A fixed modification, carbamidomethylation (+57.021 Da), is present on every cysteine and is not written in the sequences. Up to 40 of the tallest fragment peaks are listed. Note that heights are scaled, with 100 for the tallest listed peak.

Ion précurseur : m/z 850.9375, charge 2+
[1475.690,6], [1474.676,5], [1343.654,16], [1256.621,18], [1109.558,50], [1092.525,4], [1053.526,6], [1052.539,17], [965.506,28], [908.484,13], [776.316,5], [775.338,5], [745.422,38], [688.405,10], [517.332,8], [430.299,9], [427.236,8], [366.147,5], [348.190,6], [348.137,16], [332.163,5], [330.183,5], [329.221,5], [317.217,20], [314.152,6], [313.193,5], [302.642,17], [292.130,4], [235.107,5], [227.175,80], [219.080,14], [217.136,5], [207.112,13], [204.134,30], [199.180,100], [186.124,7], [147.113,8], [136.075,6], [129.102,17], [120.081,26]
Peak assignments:
147.113: y(1) +K
204.134: y(2) +G
317.217: y(3) +L
430.299: y(4) +L
517.332: y(5) +S
688.405: y(7) +GN
745.422: y(8) +G
908.484: y(9) +Y
965.506: y(10) +G
1052.539: y(11) +S
1109.558: y(12) +G
1256.621: y(13) +F
1343.654: y(14) +S
1474.676: y(15) +M
227.175: b(2) +LI
129.102: y(1)-H2O
186.124: y(2)-H2O
1092.525: y(12)-NH3
427.236: b(4)-H2O
199.180: a(2)
207.112: int SF-CO
219.080: int MS
235.107: int SF
292.130: int SFG
314.152: int IMS-H2O
332.163: int IMS
348.137: int MSF-H2O
366.147: int MSF
120.081: imm. F
136.075: imm. Y
1475.690: y(15) M+1
Hits: {"LIMSFGSGYGGNSLLGK": "99%"}
Modifications: none
Formula: C76H121N19O23S
Theoretical neutral mass: 1699.8603 Da
Precursor mass error: +0.1 ppm
Matched intensity: 91%
Observed mass: 1699.860 Da

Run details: Sample species: Echinococcus multilocularis. Recorded for this sample: material: metacestode vesicle tissue; method: nanoLC C18, Q Exactive, data-dependent label-free. Enzymatic digestion was performed using trypsin. The technique used to fragment the peptides was HCD.